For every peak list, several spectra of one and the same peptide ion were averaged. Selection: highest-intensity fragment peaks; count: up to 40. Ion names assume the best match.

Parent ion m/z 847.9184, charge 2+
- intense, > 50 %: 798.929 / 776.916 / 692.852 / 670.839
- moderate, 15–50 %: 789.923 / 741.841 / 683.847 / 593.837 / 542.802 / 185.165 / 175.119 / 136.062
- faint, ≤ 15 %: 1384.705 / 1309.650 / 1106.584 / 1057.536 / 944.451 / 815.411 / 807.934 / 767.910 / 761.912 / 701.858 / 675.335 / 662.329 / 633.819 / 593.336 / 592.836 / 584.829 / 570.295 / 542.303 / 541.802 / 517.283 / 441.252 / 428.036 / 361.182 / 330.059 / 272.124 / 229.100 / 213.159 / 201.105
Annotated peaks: 175.119 -> y1; 361.182 -> y3; 517.283 -> y4; 741.841 -> y12^2; 213.159 -> b2; 441.252 -> b4; 815.411 -> y7-98; 944.451 -> y8-98; 1057.536 -> y9-98; 1384.705 -> y12-98; 692.852 -> y12-98^2; 185.165 -> a2; 798.929 -> prec-98^2; 201.105 -> internal-PM-28; 229.100 -> internal-PM; 570.295 -> internal-PMVIE
Peptide: LVPMVIEQTS(ph)RGER
ID confidence: weak, 60%
Other possibilities: LVPMVIEQT(ph)SRGER, weak, 40%
The peaks do not settle the modification site.
Source protein: ATP-dependent Clp protease proteolytic subunit (clpP, P0A6G7)

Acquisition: Species sampled: Escherichia coli. Fragmentation technique: HCD.